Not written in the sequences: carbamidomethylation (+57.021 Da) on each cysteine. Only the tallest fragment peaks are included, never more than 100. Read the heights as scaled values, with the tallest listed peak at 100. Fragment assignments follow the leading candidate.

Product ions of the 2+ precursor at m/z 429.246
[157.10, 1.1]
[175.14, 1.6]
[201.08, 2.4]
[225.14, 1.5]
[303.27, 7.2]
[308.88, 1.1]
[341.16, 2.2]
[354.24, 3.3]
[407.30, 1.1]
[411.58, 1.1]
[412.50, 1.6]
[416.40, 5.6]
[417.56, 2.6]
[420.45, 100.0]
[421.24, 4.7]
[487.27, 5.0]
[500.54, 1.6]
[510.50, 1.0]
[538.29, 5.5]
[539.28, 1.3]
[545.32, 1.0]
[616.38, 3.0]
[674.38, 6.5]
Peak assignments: 303.27 y2, 416.40 y3, 487.27 y4, 616.38 y5, 354.24 b3-NH3, 538.29 b5-NH3, 420.45 prec-H2O^2+, 539.28 b5-NH3 iso1
Possible peptides:
1. QLEALQR | 98%
Mods: none
Formula: C36H64N12O12
Calculated mass: 856.4767 Da
Explained intensity: 81%
Bonds covered: 4 of 6
Measured neutral mass: 856.477 Da

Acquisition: This one is from Magallana gigas. The sample: material: gill mitochondria; extract: phosphoprotein-enriched mitochondrial proteins. Protease: trypsin. Expect fragment mass errors of up to 0.5 m/z.